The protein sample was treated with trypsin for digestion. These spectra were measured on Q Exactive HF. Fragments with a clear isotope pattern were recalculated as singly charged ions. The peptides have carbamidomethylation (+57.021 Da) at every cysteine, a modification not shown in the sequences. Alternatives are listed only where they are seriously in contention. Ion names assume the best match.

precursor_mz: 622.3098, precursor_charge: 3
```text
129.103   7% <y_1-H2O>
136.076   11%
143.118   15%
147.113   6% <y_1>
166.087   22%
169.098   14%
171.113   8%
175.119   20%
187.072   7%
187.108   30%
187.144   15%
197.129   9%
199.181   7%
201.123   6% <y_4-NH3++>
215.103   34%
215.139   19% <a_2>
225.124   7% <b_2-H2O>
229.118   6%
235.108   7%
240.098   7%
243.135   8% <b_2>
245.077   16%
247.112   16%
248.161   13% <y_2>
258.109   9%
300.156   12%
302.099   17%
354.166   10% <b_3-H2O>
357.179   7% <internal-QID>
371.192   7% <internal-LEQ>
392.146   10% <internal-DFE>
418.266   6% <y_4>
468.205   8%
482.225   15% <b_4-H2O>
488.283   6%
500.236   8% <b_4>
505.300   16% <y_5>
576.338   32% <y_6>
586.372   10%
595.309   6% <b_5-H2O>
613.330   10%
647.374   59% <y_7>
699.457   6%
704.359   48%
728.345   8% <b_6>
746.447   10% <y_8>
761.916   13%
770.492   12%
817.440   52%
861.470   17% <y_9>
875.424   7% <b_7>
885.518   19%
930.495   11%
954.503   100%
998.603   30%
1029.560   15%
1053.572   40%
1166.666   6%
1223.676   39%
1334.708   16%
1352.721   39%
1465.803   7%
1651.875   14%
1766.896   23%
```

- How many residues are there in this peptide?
  Residues: 17.

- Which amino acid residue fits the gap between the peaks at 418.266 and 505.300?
  The spacing of 87.034 matches serine (S), whose residue mass is 87.032.

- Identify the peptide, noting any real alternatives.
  {"ELEQIDFEDVAASGLTK": 0.99}

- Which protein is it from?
  Small ribosomal subunit protein uS2 (rpsB, A0ABY3Z2H7), residues 116 to 132.

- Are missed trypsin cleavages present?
  No site was missed.